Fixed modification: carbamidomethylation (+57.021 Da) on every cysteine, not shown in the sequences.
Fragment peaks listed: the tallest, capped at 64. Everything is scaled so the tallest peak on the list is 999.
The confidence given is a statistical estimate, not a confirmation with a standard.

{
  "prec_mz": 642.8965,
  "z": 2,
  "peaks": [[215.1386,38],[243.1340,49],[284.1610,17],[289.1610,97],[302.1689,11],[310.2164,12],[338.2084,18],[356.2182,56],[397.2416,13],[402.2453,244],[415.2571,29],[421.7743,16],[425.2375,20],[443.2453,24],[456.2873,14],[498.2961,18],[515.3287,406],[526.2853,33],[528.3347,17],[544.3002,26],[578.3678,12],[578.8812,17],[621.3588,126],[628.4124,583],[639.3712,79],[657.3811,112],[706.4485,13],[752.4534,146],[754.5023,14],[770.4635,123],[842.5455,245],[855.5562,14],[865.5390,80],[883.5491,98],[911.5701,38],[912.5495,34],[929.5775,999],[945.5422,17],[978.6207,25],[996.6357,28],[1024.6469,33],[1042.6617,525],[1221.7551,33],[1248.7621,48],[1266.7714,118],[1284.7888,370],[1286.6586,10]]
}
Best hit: ELISK[hydroxyisobutyryl]ILLNR
Conf.: 90%
Elemental formula: C58H105N15O17
Calculated mass: 1283.7813 Da
Precursor mass error: -2.2 ppm
Intensity explained: 90%
Cleavages seen: 7 of 9
Source protein: Alpha-1-antitrypsin 1-2 (Serpina1b, P22599)
Protein positions: 288-297
Species: Mus musculus
Neutral mass: 1283.778 Da
Order not shown by the fragments: E1-L2, N9-R10
Annotated peaks: y2 (289.1610) | y3 (402.2453) | y4 (515.3287) | y5 (628.4124) | y6 (842.5455) | y6^2+ (421.7743) | y7 (929.5775) | y8 (1042.6617) | b2 (243.1340) | b3 (356.2182) | b4 (443.2453) | b5 (657.3811) | b6 (770.4635) | b7 (883.5491) | b8 (996.6357) | y7-H2O (911.5701) | y7-NH3 (912.5495) | y7-H2O^2+ (456.2873) | y8-H2O (1024.6469) | b3-H2O (338.2084) | b4-H2O (425.2375) | b5-H2O (639.3712) | b6-H2O (752.4534) | b7-H2O (865.5390) | b8-H2O (978.6207) | a2 (215.1386) | a4 (415.2571) | a7 (855.5562) | precursor (1284.7888) | int(SK[hydroxyisobutyryl]-H2O) (284.1610) | int(SK[hydroxyisobutyryl]) (302.1689) | int(LISK[hydroxyisobutyryl]) (528.3347)

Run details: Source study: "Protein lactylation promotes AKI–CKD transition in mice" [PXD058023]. The sample under study is from Mus musculus. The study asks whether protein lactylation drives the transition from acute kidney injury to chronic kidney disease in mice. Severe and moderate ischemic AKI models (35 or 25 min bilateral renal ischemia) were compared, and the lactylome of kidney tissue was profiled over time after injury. The digesting enzyme was trypsin. The instrument used was timsTOF Pro. The software merged each recognised isotope cluster into one peak at charge 1.